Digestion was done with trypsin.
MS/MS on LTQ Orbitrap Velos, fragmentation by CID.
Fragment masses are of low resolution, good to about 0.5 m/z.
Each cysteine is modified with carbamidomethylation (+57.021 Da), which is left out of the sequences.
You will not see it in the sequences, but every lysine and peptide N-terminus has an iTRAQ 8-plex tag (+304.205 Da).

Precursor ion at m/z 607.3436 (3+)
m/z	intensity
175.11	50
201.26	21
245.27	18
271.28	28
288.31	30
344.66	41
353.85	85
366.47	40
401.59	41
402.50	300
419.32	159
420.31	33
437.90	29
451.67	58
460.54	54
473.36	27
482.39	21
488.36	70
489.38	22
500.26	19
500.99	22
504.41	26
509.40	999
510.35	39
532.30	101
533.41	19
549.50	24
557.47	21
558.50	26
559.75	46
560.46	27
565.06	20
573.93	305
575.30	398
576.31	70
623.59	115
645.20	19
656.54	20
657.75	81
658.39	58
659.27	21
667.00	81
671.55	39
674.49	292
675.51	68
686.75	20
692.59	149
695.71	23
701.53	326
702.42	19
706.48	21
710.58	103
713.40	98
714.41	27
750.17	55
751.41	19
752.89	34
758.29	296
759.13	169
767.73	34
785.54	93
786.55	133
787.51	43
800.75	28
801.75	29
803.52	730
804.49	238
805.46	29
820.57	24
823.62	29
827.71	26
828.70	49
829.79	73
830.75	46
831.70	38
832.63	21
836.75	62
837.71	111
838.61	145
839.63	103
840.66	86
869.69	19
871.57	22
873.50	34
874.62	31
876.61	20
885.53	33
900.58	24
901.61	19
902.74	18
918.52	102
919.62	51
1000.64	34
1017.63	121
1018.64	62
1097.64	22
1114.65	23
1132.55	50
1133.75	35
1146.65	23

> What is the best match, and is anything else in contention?
NLRDVDEVSSLLR
Conf.: 0.99

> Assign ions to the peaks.
175.11: y1
402.50: y7++ or b4++
419.32: b1
420.31: b1 13C
488.36: y4
489.38: y4 13C
504.41: a2
509.40: y9++ or b6++
532.30: b2
533.41: b2 13C
573.93: b7++
575.30: y5
576.31: y5 13C
623.59: b8++
667.00: b9++
674.49: y6
675.51: y6 13C
692.59: y12-H2O++
701.53: y12++
710.58: b10++
785.54: b4-H2O or y7-H2O
786.55: b4-NH3 or y7-NH3
803.52: y7 or b4
823.62: b12++
885.53: b5-NH3
918.52: y8
919.62: y8 13C
1017.63: y9 or b6
1132.55: y10
1146.65: b7

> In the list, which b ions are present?
b1, b2, b7, b8, b9, b10 and b12.

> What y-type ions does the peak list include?
y1, y4, y5, y6, y8, y10 and y12.